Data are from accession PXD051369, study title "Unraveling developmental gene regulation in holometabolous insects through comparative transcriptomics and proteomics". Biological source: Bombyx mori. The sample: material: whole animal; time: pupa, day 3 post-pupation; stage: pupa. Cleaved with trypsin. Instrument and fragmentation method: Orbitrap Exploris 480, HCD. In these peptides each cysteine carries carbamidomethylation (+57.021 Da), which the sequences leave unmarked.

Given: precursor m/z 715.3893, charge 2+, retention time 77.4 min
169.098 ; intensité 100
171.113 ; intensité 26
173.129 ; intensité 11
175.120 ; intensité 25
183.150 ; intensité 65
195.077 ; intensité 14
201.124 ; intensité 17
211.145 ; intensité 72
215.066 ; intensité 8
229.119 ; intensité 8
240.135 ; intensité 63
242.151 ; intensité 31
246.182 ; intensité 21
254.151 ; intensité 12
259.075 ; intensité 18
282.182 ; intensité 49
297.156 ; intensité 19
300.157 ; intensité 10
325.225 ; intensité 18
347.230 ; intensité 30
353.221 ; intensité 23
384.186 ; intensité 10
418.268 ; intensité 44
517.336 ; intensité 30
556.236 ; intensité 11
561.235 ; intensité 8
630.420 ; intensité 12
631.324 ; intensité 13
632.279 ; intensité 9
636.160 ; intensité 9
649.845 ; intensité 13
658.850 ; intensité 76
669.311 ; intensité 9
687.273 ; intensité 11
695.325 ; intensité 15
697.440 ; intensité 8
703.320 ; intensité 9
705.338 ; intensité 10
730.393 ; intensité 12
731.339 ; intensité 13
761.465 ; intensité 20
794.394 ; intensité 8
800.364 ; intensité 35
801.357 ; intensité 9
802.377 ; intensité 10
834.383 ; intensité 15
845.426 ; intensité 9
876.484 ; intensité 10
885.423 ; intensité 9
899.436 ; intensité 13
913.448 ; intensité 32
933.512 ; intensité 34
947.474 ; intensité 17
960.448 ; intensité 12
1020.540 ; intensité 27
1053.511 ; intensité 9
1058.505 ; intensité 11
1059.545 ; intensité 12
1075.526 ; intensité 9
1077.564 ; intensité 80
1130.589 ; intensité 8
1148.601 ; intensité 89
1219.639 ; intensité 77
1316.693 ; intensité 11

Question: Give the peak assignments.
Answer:
mz,ion
246.182,y2
347.230,y3
418.268,y4
517.336,y5
630.420,y6
761.465,y7
876.484,y8
933.512,y9
1020.540,y10
1077.564,y11
1148.601,y12
1219.639,y13
1316.693,y14
658.850,y14++
211.145,b2
282.182,b3
353.221,b4
800.364,b9
913.448,b10
1059.545,y11-H2O
1130.589,y12-H2O
649.845,y14-H2O++
183.150,a2
325.225,a4
169.098,internal-PA
171.113,internal-VA
173.129,internal-TV-CO
201.124,internal-TV
240.135,internal-PAA
297.156,internal-PAAG
384.186,internal-PAAGS

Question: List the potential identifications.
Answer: LPAAGSGDMIVATVK (near certain, 99%)

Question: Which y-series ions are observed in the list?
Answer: y2, y3, y4, y5, y6, y7, y8, y9, y10, y11, y12, y13 and y14.

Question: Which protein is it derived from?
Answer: Large ribosomal subunit protein uL14 (RpL23, Q5UAR6), residues 52 to 66.